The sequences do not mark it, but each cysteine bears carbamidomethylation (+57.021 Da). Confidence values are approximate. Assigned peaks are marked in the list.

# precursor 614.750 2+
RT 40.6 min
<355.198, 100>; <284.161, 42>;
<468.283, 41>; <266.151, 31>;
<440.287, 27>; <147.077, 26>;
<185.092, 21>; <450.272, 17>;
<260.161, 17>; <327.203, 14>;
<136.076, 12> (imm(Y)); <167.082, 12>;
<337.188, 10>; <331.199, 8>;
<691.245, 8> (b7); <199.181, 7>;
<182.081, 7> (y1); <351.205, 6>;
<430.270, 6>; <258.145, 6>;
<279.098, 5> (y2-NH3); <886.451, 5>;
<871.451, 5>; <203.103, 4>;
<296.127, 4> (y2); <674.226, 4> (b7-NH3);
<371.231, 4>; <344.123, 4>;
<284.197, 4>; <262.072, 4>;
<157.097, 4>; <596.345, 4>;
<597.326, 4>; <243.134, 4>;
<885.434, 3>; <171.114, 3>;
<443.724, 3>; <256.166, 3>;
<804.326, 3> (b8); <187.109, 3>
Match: CNTGSGNIENY
ID confidence: probable
Chemical formula: C48H73N15O21S | Matched intensity: 9% | Protein match: Alpha-amylase (amy2a, Q6P5J0) | Order not fixed by the main ion series: C1-N7

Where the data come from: The origin of the sample is Danio rerio. Sample conditions: material: gut; genotype: wild type. Protein cleavage by trypsin. Data were collected with HCD fragmentation on Orbitrap Exploris 480.